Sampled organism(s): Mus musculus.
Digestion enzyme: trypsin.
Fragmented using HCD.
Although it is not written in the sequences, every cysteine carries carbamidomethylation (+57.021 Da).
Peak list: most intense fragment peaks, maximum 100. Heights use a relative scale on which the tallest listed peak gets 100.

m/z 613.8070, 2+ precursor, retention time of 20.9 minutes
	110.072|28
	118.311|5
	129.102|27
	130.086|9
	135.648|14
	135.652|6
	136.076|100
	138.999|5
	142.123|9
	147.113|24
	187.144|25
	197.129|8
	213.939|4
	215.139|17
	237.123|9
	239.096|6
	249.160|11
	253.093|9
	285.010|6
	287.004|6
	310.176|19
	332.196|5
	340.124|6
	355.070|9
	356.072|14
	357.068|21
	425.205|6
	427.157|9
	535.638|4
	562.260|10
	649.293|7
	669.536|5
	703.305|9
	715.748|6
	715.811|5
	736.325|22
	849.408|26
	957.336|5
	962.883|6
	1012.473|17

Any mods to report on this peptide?
No, nothing to report.

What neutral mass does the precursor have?
1225.599 Da, from (m/z − 1.00728) × 2.

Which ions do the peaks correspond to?
imm. H 110.072
y1-H2O 129.102
y1-NH3 130.086
imm. Y 136.076
y1 147.113
a2 187.144
b2-H2O 197.129
b2 215.139
internal-HD 253.093
y2 310.176
internal-SHD 340.124
y3 425.205
internal-SSHD 427.157
y4 562.260
y5 649.293
y6 736.325
y7 849.408
y8 1012.473

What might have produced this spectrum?
LTYLSSHDYK (confidence 99%)

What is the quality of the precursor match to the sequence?
The calculated value is m/z 613.8062, and the resulting error is +1.3 ppm.